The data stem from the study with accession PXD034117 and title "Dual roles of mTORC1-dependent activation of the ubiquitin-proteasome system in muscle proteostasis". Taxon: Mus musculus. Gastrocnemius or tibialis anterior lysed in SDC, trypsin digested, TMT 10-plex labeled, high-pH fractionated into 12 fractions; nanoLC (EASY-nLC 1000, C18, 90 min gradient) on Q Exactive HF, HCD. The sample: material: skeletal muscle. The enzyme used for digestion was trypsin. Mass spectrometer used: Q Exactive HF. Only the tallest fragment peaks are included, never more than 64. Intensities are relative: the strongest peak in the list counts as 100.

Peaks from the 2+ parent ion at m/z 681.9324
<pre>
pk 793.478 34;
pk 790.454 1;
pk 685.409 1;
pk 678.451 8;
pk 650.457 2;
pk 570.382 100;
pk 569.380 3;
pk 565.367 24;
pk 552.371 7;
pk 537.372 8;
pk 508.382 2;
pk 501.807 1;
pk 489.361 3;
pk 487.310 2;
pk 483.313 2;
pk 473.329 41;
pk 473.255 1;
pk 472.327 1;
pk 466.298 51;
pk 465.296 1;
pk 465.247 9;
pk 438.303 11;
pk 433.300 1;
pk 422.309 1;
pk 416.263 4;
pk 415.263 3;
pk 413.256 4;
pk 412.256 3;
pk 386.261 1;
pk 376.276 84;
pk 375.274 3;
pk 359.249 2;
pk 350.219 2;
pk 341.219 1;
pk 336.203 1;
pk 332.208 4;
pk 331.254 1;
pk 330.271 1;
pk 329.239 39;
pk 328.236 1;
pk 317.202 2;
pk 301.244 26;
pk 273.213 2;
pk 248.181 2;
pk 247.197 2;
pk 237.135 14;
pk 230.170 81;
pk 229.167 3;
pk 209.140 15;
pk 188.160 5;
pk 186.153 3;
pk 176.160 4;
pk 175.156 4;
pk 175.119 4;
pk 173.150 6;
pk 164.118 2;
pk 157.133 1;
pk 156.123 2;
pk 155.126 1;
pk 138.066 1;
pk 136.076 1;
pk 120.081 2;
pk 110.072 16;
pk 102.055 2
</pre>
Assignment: (tmt)-VHVIDPPK(tmt) (prob. 0.99)
Matched intensity: 86%
Source protein: Myosin-binding protein C, slow-type (Mybpc1, A0A571BEN1)
Location: 503-510
Protein's organism: Mus musculus
Precursor neutral mass: 1361.850 Da
Peaks accounted for: 376.276 y1, 473.329 y2, 570.382 y3, 685.409 y4, 329.239 b1, 466.298 b2, 565.367 b3, 678.451 b4, 793.478 b5, 359.249 y1-NH3, 552.371 y3-H2O, 301.244 a1, 438.303 a2, 537.372 a3, 650.457 a4, 209.140 int(HV-CO), 237.135 int(HV), 350.219 int(HVI), 465.247 int(HVID), 110.072 immonium H, 230.170 tag ion